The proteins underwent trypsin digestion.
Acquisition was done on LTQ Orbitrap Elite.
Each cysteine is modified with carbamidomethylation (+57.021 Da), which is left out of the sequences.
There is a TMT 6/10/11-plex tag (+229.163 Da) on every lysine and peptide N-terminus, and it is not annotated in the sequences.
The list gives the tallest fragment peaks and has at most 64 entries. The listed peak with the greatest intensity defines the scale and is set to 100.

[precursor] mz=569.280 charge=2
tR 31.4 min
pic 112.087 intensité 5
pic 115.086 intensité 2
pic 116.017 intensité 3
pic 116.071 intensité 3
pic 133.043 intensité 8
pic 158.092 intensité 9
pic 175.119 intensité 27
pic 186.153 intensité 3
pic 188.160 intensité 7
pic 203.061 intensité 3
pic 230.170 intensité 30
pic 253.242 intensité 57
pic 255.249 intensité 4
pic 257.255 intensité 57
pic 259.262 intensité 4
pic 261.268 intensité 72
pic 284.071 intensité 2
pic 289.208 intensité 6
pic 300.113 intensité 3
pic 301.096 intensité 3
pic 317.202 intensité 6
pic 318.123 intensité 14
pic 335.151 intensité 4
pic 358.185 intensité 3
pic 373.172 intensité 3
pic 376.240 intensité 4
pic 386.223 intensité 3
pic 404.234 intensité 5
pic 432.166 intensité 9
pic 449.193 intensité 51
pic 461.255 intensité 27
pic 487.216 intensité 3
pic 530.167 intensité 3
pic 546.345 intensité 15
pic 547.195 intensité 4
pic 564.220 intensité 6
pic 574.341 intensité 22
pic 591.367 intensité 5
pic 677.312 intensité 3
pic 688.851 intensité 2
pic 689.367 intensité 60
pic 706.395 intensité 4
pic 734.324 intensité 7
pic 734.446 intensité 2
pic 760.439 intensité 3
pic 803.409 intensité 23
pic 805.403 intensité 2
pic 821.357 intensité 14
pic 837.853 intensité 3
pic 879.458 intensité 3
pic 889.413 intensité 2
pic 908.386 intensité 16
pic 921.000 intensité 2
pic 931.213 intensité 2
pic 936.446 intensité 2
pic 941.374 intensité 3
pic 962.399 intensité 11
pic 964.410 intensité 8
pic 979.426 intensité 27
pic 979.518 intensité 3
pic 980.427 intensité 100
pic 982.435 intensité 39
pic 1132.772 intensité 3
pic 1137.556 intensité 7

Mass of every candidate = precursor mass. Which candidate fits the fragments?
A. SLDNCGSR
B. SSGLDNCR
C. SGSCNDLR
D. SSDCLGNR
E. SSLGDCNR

SSGLDNCR, option B. Matched b and y ion counts: 3 for A, 12 for B, 5 for C, 5 for D and 9 for E.

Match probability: 0.99
Annotated peaks:
mz,ion
112.087,R-17 immonium
133.043,C(cam) immonium
158.092,y1-17
175.119,y1
230.170,tag ion
289.208,a1
317.202,b1
318.123,y2-17
335.151,y2
373.172,internal-SGLD
376.240,a2
386.223,b2-18
404.234,b2
432.166,y3-17
449.193,y3
461.255,b3
546.345,a4
547.195,y4-17
564.220,y4
574.341,b4
689.367,b5
734.324,y6
803.409,b6
821.357,y7
1137.556,precursor